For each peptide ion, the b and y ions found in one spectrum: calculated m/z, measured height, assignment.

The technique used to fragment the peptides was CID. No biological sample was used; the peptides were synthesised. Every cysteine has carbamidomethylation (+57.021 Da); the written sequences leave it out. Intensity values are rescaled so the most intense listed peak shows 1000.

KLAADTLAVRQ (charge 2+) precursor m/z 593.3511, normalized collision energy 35
peak 944.516 / 1000 <y9+>, peak 687.415 / 575 <y6+>, peak 1057.600 / 540 <y10+>
peak 520.317 / 481 <b10++>, peak 802.442 / 370 <y7+>, peak 873.479 / 361 <y8+>
peak 473.283 / 245 <y4+>, peak 499.287 / 229 <b5+>, peak 529.304 / 145 <y10++>
peak 586.367 / 143 <y5+>, peak 402.246 / 125 <y3+>, peak 883.525 / 123 <b9+>
peak 303.178 / 117 <y2+>, peak 784.456 / 100 <b8+>, peak 713.419 / 94 <b7+>
peak 384.261 / 75 <b4+>, peak 242.186 / 65 <b2+>, peak 1039.626 / 59 <b10+>
peak 313.223 / 52 <b3+>, peak 600.335 / 18 <b6+>, peak 357.213 / 6 <b7++>
peak 392.732 / 6 <b8++>, peak 250.147 / 3 <b5++>, peak 442.266 / 3 <b9++>
peak 437.243 / 2 <y8++>, peak 344.211 / 1 <y6++>

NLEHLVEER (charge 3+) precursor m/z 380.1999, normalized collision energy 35
peak 456.233 / 1000 <y7++>, peak 433.204 / 325 <y3+>, peak 512.775 / 296 <y8++>
peak 228.134 / 234 <b2+>, peak 304.162 / 85 <y2+>, peak 304.164 / 85 <b5++>
peak 532.273 / 75 <y4+>, peak 391.711 / 68 <y6++>, peak 353.698 / 41 <b6++>
peak 323.182 / 40 <y5++>, peak 217.106 / 26 <y3++>, peak 494.236 / 26 <b4+>
peak 645.357 / 22 <y5+>, peak 418.219 / 22 <b7++>, peak 607.320 / 16 <b5+>
peak 175.119 / 12 <y1+>, peak 357.177 / 7 <b3+>, peak 706.388 / 3 <b6+>
peak 247.622 / 3 <b4++>, peak 482.740 / 3 <b8++>, peak 782.416 / 2 <y6+>
peak 152.584 / 1 <y2++>, peak 835.431 / 1 <b7+>

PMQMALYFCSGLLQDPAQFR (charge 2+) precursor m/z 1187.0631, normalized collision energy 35
peak 618.336 / 1000 <y5+>, peak 1538.742 / 720 <y13+>, peak 1391.674 / 576 <y12+>
peak 1144.611 / 520 <y10+>, peak 1701.805 / 472 <y14+>, peak 1755.790 / 457 <b15+>
peak 1231.643 / 438 <y11+>, peak 974.505 / 429 <y8+>, peak 1142.483 / 341 <b9+>
peak 861.421 / 320 <y7+>, peak 733.363 / 313 <y6+>, peak 982.453 / 281 <b8+>
peak 1399.621 / 278 <b12+>, peak 1640.763 / 267 <b14+>, peak 1512.705 / 253 <b13+>
peak 835.384 / 236 <b7+>, peak 943.467 / 190 <y16++>, peak 672.321 / 179 <b6+>
peak 1814.889 / 161 <y15+>, peak 1087.589 / 159 <y9+>, peak 1138.537 / 137 <y19++>
peak 1008.987 / 125 <y17++>, peak 559.237 / 107 <b5+>, peak 1885.927 / 99 <y16+>
peak 1229.515 / 84 <b10+>, peak 1286.537 / 82 <b11+>, peak 1852.843 / 81 <b16+>
peak 357.159 / 80 <b3+>, peak 616.325 / 65 <y11++>, peak 851.406 / 46 <y14++>
peak 488.200 / 41 <b4+>, peak 769.875 / 35 <y13++>, peak 450.246 / 32 <y3+>
peak 907.948 / 30 <y15++>, peak 696.340 / 29 <y12++>, peak 1923.880 / 29 <b17+>
peak 521.283 / 19 <y4+>